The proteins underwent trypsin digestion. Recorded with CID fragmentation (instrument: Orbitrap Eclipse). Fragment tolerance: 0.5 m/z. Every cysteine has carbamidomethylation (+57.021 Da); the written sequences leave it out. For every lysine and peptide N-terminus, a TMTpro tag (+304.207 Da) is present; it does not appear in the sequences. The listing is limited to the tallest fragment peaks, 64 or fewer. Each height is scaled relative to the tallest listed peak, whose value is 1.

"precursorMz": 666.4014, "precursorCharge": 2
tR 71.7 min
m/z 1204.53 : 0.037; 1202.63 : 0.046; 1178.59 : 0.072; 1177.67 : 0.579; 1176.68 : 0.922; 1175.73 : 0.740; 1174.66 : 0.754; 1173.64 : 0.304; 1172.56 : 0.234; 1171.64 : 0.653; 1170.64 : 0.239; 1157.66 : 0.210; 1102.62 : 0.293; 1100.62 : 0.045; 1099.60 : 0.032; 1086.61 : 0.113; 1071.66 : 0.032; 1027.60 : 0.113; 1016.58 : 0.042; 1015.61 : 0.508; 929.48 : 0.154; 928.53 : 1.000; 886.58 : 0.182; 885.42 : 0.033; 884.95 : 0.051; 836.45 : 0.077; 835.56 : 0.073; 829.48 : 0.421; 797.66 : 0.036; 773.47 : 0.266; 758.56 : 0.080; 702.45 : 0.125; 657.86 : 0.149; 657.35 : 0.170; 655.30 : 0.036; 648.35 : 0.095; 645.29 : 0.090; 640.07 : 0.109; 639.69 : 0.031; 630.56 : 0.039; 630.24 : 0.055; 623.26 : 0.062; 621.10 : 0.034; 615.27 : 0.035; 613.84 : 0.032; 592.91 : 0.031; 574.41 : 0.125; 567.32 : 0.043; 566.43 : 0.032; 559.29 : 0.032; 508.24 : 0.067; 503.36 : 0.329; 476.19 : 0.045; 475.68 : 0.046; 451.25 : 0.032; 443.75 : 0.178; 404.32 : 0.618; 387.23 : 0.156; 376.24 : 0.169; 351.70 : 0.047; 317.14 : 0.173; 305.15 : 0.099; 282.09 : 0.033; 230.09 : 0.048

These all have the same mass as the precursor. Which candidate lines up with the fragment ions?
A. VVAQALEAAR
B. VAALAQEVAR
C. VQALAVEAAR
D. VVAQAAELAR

A, that is, VVAQALEAAR. Count of matched b and y ions: 15 for A, 5 for B, 7 for C and 12 for D.

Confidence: very high, 99%
Fragment assignments:
mz,ion
317.14,y3+
376.24,a1+
404.32,b1+
503.36,b2+
559.29,y5+
574.41,b3+
630.24,y6+
657.35,p-H2O++
702.45,b4+
758.56,y7+
773.47,b5+
829.48,y8+
886.58,b6+
928.53,y9+
929.48,y9+ isotope
1015.61,b7+
1016.58,b7+ isotope
1086.61,b8+
1157.66,b9+